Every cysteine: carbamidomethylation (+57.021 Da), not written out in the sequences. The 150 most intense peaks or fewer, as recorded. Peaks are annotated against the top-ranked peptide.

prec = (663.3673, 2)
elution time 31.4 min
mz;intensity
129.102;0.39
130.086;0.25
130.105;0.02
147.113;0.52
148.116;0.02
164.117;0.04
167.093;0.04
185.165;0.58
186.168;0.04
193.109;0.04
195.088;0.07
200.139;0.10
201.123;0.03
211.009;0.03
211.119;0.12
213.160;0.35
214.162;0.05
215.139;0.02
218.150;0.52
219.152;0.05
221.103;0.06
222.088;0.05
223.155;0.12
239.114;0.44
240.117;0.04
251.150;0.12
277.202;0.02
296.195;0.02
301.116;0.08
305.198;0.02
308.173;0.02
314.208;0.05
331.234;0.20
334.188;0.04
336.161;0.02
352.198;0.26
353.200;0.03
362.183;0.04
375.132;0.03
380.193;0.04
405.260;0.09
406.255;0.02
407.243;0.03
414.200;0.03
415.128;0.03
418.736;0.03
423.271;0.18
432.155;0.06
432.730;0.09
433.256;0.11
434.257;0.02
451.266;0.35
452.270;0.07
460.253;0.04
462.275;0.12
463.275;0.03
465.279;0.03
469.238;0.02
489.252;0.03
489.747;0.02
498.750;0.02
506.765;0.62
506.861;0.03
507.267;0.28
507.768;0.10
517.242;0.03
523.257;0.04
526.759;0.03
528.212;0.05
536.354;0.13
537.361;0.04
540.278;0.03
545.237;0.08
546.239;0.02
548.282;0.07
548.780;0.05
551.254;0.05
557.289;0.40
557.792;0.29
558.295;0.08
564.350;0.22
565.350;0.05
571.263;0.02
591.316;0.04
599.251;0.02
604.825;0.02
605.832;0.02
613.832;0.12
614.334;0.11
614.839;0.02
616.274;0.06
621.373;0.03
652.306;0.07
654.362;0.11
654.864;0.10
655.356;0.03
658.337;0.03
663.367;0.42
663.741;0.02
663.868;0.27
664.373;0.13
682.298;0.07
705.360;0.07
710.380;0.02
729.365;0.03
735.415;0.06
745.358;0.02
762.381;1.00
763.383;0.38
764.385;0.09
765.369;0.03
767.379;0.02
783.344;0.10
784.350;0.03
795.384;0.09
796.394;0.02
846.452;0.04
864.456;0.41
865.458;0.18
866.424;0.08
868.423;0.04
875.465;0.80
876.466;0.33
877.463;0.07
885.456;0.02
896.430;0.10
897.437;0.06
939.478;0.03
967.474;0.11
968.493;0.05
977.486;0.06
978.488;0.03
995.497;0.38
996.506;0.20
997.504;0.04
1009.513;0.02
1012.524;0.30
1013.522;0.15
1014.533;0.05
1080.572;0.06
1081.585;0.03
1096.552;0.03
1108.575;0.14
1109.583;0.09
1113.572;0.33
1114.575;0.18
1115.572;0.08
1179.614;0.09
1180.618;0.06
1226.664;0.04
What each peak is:
- 762.381: y7
- 875.465: y8
- 506.765: y9 2+
- 185.165: a2
- 218.150: y2
- 147.113: y1
- 239.114: internal-TH
- 663.367: precursor 2+
- 864.456: b8
- 557.289: y10 2+
- 129.102: y1-H2O
- 995.497: b9
- 763.383: y7 M+1
- 451.266: b4
- 213.160: b2
- 876.466: y8 M+1
- 1113.572: y10
- 1012.524: y9
- 557.792: y10 2+ M+1
- 507.267: y9 2+ M+1
- 663.868: precursor 2+ M+1
- 352.198: internal-LTH
- 130.086: y1-NH3
- 564.350: b5
- 996.506: b9 M+1
- 331.234: y3
- 1114.575: y10 M+1
- 423.271: a4
- 865.458: b8 M+1
- 1013.522: y9 M+1
- 1108.575: b10
- 664.373: precursor 2+ M+2
- 536.354: a5
- 211.119: internal-TH-CO
- 613.832: y11 2+
- 251.150: internal-HI
- 223.155: internal-HI-CO
- 462.275: y4
- 433.256: b4-H2O
- 614.334: y11 2+ M+1
- 654.362: precursor-H2O 2+
- 654.864: precursor-H2O 2+ M+1
- 507.768: y9 2+ M+2
- 200.139: y2-H2O
- 432.730: b8 2+
- 1179.614: b11
- 1109.583: b10 M+1
- 764.385: y7 M+2
- 1115.572: y10 M+2
- 558.295: y10 2+ M+2
- 301.116: internal-GNE
- 877.463: y8 M+2
- 548.282: y10-H2O 2+
- 452.270: b4 M+1
- 705.360: y6
- 977.486: b9-H2O
- 432.155: internal-GNEM
- 221.103: internal-TH-H2O
- 1180.618: b11 M+1
- 735.415: b7
- 548.780: y10-H2O 2+ M+1
- 565.350: b5 M+1
- 1014.533: y9 M+2
- 214.162: b2 M+1
- 219.152: y2 M+1
- 314.208: b3
- 997.504: b9 M+2
- 186.168: a2 M+1
- 334.188: internal-LTH-H2O
- 846.452: b8-H2O
- 240.117: internal-TH M+1
- 591.316: y5
- 537.361: a5 M+1
- 1226.664: y11
- 414.200: internal-IGNE
- 621.373: b6
- 1096.552: y10-NH3
- 201.123: y2-NH3
- 353.200: internal-LTH M+1
- 978.488: b9-H2O M+1
- 489.252: b9-H2O 2+
- 375.132: internal-NEM
- 463.275: y4 M+1
- 465.279: internal-LTHI
- 148.116: y1 M+1
- 215.139: internal-LT
- 308.173: internal-HIG
- 604.825: y11-H2O 2+
- 130.105: y1-H2O M+1
- 745.358: y7-NH3
- 434.257: b4-H2O M+1
- 296.195: b3-H2O
- 614.839: y11 2+ M+2
Proposed sequence: VLTHIGNEMLAK
How sure: near certain, 99%
Alternatives: none found
Elemental formula: C58H100N16O17S; Explained intensity: 86%; Cleavages seen: 11 of 11; From protein: PTS system galactitol-specific EIIA component (gatA, P69814); Position in protein: 18-29; Precursor neutral mass: 1324.720 Da; Cleavage: one end was not made by the enzyme; Residues the ladder does not order: none

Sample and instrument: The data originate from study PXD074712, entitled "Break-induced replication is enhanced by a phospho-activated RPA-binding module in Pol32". The study covers Escherichia coli and Saccharomyces cerevisiae. Recorded for this sample: material: recombinant Trx-Pol32 RBM (aa 248-264) fusion protein expressed in E. coli; treatment: in vitro kinase reaction with TAP-tagged Cdc7. Protein cleavage by trypsin. Acquisition: HCD on Orbitrap Exploris 480.